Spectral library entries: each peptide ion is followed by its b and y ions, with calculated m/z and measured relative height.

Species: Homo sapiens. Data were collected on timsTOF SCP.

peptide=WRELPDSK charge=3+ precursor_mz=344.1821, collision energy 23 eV
(234.14, 52.5) <y2>
(236.62, 36.1) <b3^2>
(343.19, 56.9) <b2>
(349.17, 46.0) <y3>
(446.22, 56.9) <y4>
(472.23, 100.0) <b3>
(585.31, 68.8) <b4>

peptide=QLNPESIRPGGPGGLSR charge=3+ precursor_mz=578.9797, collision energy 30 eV
(242.15, 74.4) <b2>
(356.19, 40.9) <b3>
(399.22, 51.7) <y9^2>
(477.27, 55.8) <y10^2>
(489.28, 27.7) <y5>
(533.81, 50.8) <y11^2>
(575.30, 9.1) <b11^2>
(577.33, 59.1) <y12^2>
(586.33, 31.8) <y6>
(641.85, 47.5) <y13^2>
(643.35, 39.3) <y7>
(690.37, 100.0) <y14^2>
(700.37, 29.8) <y8>
(747.39, 95.5) <y15^2>
(782.40, 20.3) <b7>
(797.43, 30.2) <y9>

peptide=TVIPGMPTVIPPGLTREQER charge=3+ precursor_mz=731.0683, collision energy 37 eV
(314.21, 48.3) <b3>
(411.26, 21.5) <b4>
(432.22, 37.2) <y3>
(468.28, 100.0) <b5>
(591.81, 55.8) <y10^2>
(599.32, 41.9) <b6>
(648.36, 54.6) <y11^2>
(696.37, 25.6) <b7>
(697.89, 56.4) <y12^2>
(748.41, 45.3) <y13^2>
(796.94, 61.6) <y14^2>
(797.42, 19.2) <b8>
(890.97, 47.7) <y16^2>
(939.50, 46.5) <y17^2>
(1045.57, 5.2) <y19^2>

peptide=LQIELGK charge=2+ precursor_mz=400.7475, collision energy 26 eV
(204.13, 82.5) <y2>
(242.15, 65.0) <b2>
(317.22, 100.0) <y3>
(355.23, 65.7) <b3>
(446.26, 53.6) <y4>
(484.28, 69.3) <b4>
(559.34, 53.0) <y5>
(687.40, 60.3) <y6>

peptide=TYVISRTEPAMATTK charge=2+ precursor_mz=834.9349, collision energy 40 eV
(248.16, 68.2) <y2>
(349.21, 91.7) <y3>
(364.19, 100.0) <b3>
(420.25, 96.5) <y4>
(551.29, 51.8) <y5>
(720.40, 92.9) <b6>

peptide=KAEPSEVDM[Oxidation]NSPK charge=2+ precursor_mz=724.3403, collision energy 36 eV
(244.17, 72.4) <y2>
(329.18, 100.0) <b3>
(331.20, 30.2) <y3>
(592.28, 23.4) <y5>
(642.31, 57.3) <b6>
(806.37, 10.9) <y7>
(1022.45, 10.4) <y9>
(1117.48, 32.3) <b10>
(1119.50, 14.6) <y10>
(1248.54, 34.9) <y11>
(1319.58, 37.5) <y12>

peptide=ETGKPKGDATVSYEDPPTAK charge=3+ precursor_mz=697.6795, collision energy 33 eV
(218.15, 27.2) <y2>
(319.20, 21.0) <y3>
(407.21, 35.4) <b8^2>
(416.25, 27.2) <y4>
(442.73, 6.7) <b9^2>
(460.72, 30.9) <y8^2>
(504.24, 28.5) <y9^2>
(513.30, 100.0) <y5>
(542.79, 33.9) <b11^2>
(553.77, 10.6) <y10^2>
(586.30, 34.4) <b12^2>
(628.33, 15.1) <y6>
(667.83, 20.0) <b13^2>
(697.33, 34.9) <y13^2>
(698.38, 19.1) <b7>
(732.35, 31.9) <b14^2>
(757.37, 24.8) <y7>
(789.87, 34.4) <b15^2>
(789.89, 15.1) <y15^2>
(813.41, 22.0) <b8>
(838.41, 19.8) <y16^2>
(884.45, 11.4) <b9>
(902.46, 20.0) <y17^2>
(920.44, 16.8) <y8>
(985.49, 12.4) <b10>
(1007.47, 15.6) <y9>
(1084.56, 22.8) <b11>
(1106.54, 20.5) <y10>

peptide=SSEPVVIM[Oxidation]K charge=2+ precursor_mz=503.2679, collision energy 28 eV
(294.15, 55.9) <y2>
(304.11, 37.1) <b3>
(407.23, 100.0) <y3>
(506.30, 58.3) <y4>
(599.30, 51.8) <b6>
(605.37, 71.8) <y5>
(702.42, 95.9) <y6>
(831.46, 31.8) <y7>
(918.50, 33.5) <y8>